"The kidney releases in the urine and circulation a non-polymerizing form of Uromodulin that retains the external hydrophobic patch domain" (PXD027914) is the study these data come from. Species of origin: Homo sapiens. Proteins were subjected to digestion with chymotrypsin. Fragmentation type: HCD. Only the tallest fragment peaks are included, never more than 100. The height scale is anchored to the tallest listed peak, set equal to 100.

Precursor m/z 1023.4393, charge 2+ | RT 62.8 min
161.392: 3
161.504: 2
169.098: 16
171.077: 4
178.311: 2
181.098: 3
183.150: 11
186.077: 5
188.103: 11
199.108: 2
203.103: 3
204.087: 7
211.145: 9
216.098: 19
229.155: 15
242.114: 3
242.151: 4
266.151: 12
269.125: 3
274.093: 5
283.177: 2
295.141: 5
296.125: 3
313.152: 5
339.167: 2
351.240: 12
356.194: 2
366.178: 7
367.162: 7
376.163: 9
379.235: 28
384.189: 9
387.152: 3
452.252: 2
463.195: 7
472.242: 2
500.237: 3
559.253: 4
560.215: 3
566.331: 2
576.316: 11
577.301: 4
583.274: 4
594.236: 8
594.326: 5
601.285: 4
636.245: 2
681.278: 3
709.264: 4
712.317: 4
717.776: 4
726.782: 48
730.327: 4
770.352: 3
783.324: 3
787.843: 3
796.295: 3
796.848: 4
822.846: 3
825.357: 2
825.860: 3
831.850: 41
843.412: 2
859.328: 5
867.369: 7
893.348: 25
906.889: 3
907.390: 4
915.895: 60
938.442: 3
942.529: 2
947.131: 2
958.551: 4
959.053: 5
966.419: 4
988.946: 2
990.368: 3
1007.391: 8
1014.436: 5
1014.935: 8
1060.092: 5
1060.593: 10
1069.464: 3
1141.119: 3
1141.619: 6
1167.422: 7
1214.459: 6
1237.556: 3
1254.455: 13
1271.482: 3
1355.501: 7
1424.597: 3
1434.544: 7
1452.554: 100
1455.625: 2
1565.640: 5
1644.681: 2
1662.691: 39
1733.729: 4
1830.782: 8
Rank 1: NTPAPLPTSC[Carbamidomethyl]NPSDMSHGY (prob. 0.99)
Molecular formula: C85H128N24O31S2; Theoretical neutral mass: 2044.8619 Da; Share of listed intensity explained: 76%; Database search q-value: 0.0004; Precursor neutral mass: 2044.864 Da; Residues the ladder does not order: H17-Y19
Ion assignments:
1452.554  y13
915.895  y17^2+
726.782  y13^2+
831.850  y15^2+
1662.691  y15
379.235  PAPL internal
893.348  y8
216.098  b2
169.098  PA internal
1254.455  y11
266.151  PAP internal
576.316  b6-18
188.103  a2
183.150  PL-28 internal
376.163  y3
211.145  PL internal
384.189  b4
594.236  y5
1014.935  precursor-17^2+
1830.782  y17
1007.391  y9
366.178  b4-18
463.195  y4
1167.422  y10
367.162  b4-17
1434.544  y13-18
867.369  y16^2+
1355.501  y12
1565.640  y14
594.326  b6
1014.436  precursor-18^2+
295.141  b3-18
313.152  b3
1733.729  y16
577.301  b6-17
966.419  y18^2+
709.264  y6
717.776  y13-18^2+
907.390  y17-17^2+
560.215  PTSC[Carbamidomethyl]N internal
822.846  y15-18^2+
296.125  b3-17
906.889  y17-18^2+
796.295  y7
181.098  TP-18 internal
990.368  y9-17
783.324  y14^2+
199.108  TP internal
356.194  a4
566.331  a6
1644.681  y15-18